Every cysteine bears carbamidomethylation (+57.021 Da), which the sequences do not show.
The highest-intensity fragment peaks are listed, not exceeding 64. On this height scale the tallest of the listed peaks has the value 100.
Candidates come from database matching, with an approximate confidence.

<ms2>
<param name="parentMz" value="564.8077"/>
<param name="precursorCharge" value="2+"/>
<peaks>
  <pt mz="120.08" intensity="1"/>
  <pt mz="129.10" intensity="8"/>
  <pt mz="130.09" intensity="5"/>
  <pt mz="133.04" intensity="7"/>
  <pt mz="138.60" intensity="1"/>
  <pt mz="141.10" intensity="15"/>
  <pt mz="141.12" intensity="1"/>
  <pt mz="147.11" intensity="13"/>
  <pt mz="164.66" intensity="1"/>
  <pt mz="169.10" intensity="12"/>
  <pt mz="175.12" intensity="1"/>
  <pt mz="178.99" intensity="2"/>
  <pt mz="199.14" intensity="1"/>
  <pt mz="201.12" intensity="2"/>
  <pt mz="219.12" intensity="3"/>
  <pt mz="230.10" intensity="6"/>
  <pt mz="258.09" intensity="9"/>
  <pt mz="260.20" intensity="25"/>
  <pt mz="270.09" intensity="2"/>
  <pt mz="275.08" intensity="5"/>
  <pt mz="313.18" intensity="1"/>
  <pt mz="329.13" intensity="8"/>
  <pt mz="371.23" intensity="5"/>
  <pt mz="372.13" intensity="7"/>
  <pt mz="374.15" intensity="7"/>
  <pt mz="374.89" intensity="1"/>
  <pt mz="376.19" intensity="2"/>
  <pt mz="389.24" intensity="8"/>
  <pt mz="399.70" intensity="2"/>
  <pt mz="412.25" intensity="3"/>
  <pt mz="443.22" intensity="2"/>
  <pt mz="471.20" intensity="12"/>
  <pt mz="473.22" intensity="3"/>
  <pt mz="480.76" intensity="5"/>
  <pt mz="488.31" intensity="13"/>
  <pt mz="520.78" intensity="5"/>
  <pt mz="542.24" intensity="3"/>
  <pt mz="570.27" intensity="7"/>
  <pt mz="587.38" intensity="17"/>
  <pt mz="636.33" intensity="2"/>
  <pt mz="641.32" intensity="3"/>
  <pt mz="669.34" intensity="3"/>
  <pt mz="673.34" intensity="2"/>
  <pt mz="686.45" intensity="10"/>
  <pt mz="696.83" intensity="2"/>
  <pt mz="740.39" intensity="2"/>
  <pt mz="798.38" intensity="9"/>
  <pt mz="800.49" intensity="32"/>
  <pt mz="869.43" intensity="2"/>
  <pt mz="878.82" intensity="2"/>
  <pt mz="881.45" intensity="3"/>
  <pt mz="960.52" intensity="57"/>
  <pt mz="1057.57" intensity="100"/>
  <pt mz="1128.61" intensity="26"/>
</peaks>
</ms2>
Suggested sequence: APCNVVVELK, 99%
Mods: only the fixed ones
Precursor error: -0.0 ppm
Backbone bonds with an ion: 9 of 9
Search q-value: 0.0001
Residues whose order the peaks leave open: none
Peak annotations:
mz,ion
1057.57,y9
960.52,y8
800.49,y7
1128.61,precursor
260.20,y2
587.38,y5
141.10,a2
147.11,y1
488.31,y4
169.10,b2
471.20,internal PCNV
686.45,y6
258.09,internal PC
129.10,y1-18
329.13,b3
389.24,y3
372.13,internal PCN
374.15,internal CNV
570.27,internal PCNVV
133.04,immonium C(cam)
230.10,internal PC-28
130.09,y1-17
275.08,internal CN
371.23,y3-18
520.78,y9-17^2
480.76,y8^2
669.34,internal PCNVVV
473.22,internal CNVV
542.24,b5
641.32,b6
412.25,internal NVVV
869.43,b8
199.14,internal VV

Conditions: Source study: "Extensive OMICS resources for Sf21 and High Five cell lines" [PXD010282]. Species listed for the study: Spodoptera frugiperda and Trichoplusia ni. The sample: strain: High Five; material: cells; extract: tryptic peptides, high pH reversed-phase prefractionated; method: MaxQuant Andromeda peak list, HCD FTMS. Digestion of the proteins employed trypsin. The software merged each recognised isotope cluster into one peak at charge 1.